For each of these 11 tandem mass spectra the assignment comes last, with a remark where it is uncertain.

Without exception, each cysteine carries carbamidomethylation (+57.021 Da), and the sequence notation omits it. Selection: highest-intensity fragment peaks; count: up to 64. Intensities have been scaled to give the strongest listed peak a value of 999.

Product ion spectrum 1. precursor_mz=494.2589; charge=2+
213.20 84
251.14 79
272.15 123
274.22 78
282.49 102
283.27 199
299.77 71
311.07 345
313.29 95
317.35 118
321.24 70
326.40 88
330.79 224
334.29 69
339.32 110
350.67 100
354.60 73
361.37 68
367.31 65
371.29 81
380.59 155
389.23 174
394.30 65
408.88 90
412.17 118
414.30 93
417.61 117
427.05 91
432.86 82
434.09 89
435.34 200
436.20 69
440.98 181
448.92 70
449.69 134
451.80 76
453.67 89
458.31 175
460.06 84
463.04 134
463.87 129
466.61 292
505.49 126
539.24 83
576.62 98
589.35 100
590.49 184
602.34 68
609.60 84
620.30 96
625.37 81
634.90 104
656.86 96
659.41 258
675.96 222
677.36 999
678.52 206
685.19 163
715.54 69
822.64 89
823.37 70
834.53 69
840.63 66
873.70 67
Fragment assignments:
427.05 y3 +VT(ph)K
590.49 y4 +Y
677.36 y5 +S
213.20 b2 +LV
659.41 b6
840.63 b7 +T(ph)
311.07 y2-17
678.52 y5+i
Plausible peptides:
- LVPSYVT(ph)K as its M+1 isotope - 0.55
- LVPSY(ph)VTK as its M+1 isotope - 0.40

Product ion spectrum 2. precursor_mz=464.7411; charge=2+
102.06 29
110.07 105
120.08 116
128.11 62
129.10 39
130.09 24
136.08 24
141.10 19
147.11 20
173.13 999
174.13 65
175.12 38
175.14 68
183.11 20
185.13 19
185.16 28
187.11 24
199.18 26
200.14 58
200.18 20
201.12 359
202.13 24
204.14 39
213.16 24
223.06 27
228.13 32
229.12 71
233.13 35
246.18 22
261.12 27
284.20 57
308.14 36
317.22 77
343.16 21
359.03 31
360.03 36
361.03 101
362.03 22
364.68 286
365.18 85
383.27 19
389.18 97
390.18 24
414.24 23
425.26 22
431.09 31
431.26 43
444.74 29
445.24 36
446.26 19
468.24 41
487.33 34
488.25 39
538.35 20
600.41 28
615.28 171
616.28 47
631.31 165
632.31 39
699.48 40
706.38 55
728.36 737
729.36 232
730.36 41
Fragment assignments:
147.11 y1 +K
204.14 y2 +G
317.22 y3 +I
631.31 y5 +S(ph)F
728.36 y6 +P
364.68 y6^2
199.18 b2 +VV
187.11 y2-17
445.24 b4-18
120.08 Imm-F
632.31 y5+i
Plausible peptides:
- VVPS(ph)FIGK as its M+2 isotope - 0.99
Modified residues: phosphorylation on S4

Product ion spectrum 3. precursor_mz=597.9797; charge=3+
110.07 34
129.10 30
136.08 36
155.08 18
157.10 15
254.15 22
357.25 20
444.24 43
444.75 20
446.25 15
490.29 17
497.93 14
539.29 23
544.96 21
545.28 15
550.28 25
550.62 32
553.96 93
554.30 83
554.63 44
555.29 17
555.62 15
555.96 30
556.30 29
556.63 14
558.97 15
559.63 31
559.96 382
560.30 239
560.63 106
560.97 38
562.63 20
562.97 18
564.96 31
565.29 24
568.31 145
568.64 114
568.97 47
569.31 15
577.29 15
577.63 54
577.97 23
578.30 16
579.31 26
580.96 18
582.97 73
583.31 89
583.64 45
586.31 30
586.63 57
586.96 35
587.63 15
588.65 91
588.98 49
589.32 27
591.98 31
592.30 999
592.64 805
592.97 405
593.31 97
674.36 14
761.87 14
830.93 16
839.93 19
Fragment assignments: no assignments
Plausible peptides: unassigned

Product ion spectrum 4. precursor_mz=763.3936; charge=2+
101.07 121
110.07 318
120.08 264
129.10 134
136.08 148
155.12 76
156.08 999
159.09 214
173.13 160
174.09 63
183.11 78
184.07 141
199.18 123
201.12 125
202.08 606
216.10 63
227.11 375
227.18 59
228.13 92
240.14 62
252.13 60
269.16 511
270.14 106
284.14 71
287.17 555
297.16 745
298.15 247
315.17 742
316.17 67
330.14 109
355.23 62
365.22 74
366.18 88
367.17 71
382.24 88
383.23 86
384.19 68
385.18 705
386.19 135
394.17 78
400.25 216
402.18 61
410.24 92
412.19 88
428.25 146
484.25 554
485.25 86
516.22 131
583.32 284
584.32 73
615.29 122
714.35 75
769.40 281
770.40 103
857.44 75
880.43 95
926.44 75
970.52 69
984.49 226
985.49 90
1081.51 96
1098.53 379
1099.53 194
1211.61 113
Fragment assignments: no assignments
Plausible peptides: not identified

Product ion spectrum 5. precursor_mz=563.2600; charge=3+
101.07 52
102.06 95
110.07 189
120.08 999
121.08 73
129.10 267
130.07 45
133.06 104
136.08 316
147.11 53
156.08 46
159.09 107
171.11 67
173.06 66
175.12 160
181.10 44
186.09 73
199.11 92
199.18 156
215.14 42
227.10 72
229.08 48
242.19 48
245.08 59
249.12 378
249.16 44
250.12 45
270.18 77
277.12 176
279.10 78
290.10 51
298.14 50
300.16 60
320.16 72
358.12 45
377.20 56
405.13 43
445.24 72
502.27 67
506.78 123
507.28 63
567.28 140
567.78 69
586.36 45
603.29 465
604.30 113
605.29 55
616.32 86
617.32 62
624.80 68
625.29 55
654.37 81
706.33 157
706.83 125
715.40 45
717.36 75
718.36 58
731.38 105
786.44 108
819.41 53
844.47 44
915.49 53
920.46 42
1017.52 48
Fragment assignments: no assignments
Plausible peptides: no peptide assigned

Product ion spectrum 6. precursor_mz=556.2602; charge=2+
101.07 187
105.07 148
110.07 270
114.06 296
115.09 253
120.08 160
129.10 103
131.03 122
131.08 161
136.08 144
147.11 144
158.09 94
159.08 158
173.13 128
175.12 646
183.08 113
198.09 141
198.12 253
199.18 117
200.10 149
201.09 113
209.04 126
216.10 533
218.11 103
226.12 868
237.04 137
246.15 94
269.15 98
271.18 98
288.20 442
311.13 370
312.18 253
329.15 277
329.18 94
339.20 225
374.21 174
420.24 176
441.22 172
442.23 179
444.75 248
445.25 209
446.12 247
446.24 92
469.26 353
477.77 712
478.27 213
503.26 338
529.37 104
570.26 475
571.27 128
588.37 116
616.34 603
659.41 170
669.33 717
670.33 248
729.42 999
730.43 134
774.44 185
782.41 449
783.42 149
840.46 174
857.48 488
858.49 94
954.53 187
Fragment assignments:
200.10 y1 +T(ph)
570.26 y4 +QEL
669.33 y5 +V
782.41 y6 +I
954.53 y8 +GD
329.15 b3 +RGD
311.13 b3-18
129.10 a1
442.23 y3 or b4
670.33 y5+i
783.42 y6+i
Plausible peptides:
- RGDIVQELT(ph) as its M+1 isotope - 0.65
- RGDIVQ(deam)ELT(ph) - 0.25

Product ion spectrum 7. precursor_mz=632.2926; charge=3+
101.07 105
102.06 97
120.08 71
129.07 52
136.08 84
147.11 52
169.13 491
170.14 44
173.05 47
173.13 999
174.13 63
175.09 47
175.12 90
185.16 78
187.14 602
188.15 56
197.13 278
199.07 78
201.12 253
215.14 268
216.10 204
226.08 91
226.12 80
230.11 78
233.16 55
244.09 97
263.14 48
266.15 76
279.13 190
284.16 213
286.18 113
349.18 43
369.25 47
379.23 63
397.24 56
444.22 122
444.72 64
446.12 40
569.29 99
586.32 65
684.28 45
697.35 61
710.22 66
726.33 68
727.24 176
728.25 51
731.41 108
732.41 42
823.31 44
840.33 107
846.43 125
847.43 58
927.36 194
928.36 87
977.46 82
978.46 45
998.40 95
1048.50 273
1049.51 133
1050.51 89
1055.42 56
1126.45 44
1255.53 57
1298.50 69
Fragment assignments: no assignments
Plausible peptides: not identified

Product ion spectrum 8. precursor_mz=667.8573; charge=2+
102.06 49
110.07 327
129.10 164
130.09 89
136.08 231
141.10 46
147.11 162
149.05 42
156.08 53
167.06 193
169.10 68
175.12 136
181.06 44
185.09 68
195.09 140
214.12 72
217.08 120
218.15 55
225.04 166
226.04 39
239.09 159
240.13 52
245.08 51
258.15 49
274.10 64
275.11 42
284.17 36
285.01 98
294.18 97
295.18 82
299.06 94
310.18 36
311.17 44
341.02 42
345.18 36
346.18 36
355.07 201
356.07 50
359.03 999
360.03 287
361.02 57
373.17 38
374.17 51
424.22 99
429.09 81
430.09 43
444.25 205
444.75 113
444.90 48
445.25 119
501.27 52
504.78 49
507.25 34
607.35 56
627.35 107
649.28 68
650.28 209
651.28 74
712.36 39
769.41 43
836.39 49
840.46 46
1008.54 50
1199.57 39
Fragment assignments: no assignments
Plausible peptides: no reliable match

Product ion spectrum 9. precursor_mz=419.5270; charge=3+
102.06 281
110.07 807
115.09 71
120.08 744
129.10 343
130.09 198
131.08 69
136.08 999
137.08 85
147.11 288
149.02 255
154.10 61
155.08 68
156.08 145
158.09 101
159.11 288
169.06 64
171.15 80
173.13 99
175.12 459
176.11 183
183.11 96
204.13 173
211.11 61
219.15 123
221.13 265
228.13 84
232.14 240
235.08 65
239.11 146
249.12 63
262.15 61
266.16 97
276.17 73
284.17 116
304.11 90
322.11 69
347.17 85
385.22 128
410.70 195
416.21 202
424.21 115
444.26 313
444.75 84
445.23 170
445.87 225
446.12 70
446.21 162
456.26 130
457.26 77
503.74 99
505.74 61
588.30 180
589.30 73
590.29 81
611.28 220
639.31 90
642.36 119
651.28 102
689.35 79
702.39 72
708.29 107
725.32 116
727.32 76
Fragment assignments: no assignments
Plausible peptides: unknown

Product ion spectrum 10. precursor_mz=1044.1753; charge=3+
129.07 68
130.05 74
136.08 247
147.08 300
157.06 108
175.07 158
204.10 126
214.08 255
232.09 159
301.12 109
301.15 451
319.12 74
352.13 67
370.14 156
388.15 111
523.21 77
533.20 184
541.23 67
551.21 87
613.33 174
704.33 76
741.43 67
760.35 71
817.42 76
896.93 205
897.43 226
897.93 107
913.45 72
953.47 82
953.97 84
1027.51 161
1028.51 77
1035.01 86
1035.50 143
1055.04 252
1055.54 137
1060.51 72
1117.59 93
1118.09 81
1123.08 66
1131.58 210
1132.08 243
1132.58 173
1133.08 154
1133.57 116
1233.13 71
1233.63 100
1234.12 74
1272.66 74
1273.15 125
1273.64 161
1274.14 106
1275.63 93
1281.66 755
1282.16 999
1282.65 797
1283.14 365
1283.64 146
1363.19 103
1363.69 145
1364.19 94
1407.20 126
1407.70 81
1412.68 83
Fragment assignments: no assignments
Plausible peptides: no peptide assigned

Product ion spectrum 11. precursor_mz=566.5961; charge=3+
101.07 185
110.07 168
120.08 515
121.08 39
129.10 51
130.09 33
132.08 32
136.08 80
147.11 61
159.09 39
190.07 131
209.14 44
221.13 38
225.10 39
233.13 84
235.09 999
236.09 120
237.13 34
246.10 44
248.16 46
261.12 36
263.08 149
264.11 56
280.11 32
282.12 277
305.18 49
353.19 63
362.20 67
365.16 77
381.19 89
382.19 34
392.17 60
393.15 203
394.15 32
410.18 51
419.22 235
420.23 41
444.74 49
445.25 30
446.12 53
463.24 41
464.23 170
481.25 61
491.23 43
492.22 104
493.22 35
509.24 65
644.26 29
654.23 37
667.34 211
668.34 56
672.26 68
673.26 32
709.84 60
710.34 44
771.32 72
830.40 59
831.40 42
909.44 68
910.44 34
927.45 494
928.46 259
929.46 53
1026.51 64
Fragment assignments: no assignments
Plausible peptides: no confident match

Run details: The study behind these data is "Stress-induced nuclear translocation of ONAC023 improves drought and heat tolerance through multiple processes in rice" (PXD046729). The sample was sourced from Oryza sativa. The instrument was LTQ Orbitrap Velos. Fragments were measured at unit resolution, so match them within 0.5 m/z.